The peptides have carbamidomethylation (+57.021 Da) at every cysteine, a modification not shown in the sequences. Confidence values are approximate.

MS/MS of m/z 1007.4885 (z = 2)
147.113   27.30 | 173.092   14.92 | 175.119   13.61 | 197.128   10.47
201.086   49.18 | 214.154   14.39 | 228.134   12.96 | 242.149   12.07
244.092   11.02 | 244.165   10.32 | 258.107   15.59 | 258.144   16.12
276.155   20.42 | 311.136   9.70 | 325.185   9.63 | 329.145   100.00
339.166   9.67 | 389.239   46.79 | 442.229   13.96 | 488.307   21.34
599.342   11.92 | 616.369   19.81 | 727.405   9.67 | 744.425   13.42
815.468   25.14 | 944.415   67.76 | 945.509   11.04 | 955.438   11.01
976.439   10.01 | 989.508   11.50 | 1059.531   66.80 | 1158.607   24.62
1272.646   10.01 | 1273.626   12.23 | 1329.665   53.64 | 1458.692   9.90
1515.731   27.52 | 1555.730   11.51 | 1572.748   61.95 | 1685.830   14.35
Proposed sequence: AEQLGGEGNVDEAQQVLEK (near certain, 99%)
Elemental formula: C83H136N24O34
Matched intensity: 82%
Bonds covered: 16 of 18
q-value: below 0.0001
Protein: LUC7 domain-containing protein (CH73-131E21.2, A3KMT0)
Order taken from the database: A1-E2, D11-E12
Ion assignments:
147.11 → y(1)
276.16 → y(2)
389.24 → y(3)
488.31 → y(4)
616.37 → y(5)
744.43 → y(6)
815.47 → y(7)
1059.53 → y(9)
1158.61 → y(10)
1272.65 → y(11)
1329.67 → y(12)
1458.69 → y(13)
1515.73 → y(14)
1572.75 → y(15)
1685.83 → y(16)
201.09 → b(2)
329.15 → b(3)
442.23 → b(4)
955.44 → b(10)
258.14 → y(2)-18
599.34 → y(5)-17
727.41 → y(6)-17
1555.73 → y(15)-17
311.14 → b(3)-18
173.09 → a(2)
214.15 → int QL-28
228.13 → int QV
242.15 → int QL
244.09 → int GGE
258.11 → int EQ

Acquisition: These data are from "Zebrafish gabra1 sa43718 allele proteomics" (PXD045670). organism=Danio rerio. Conditions of this sample: material: whole brain homogenate. The protein sample was treated with trypsin for digestion. These spectra were measured on Q Exactive.